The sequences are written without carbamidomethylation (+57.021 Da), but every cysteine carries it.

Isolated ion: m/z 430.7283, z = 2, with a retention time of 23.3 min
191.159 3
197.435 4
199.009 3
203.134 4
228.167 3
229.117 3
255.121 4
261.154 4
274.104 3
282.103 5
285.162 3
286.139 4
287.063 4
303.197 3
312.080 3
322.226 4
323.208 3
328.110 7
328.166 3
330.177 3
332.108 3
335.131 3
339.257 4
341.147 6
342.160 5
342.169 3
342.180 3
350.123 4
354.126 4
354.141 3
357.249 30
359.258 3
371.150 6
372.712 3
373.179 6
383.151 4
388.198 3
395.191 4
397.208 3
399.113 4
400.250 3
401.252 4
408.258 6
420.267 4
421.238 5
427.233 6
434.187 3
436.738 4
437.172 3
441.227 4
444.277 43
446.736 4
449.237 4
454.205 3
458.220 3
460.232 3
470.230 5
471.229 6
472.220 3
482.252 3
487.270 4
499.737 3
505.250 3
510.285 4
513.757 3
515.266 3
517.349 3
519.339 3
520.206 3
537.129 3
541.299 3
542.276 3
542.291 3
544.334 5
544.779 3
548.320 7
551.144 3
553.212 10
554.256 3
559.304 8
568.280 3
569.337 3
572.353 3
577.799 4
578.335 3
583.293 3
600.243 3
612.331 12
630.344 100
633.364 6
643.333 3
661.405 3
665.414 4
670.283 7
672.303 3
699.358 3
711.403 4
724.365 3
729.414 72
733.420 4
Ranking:
  MVADSPLK 99%
Explained intensity: 45%
Bonds covered: 5 of 7
Stretches of unproven order: P6-K8
Matched peaks:
274.104,int. ADS
286.139,int. VAD
357.249,y3
444.277,y4
541.299,y5-H2O
542.276,y5-NH3
559.304,y5
612.331,y6-H2O
630.344,y6
711.403,y7-H2O
729.414,y7

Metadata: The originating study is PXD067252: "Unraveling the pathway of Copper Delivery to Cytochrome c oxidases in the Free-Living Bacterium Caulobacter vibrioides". Biological source: Caulobacter vibrioides NA1000. Digestion of the proteins employed trypsin. Instrument of acquisition: timsTOF Pro.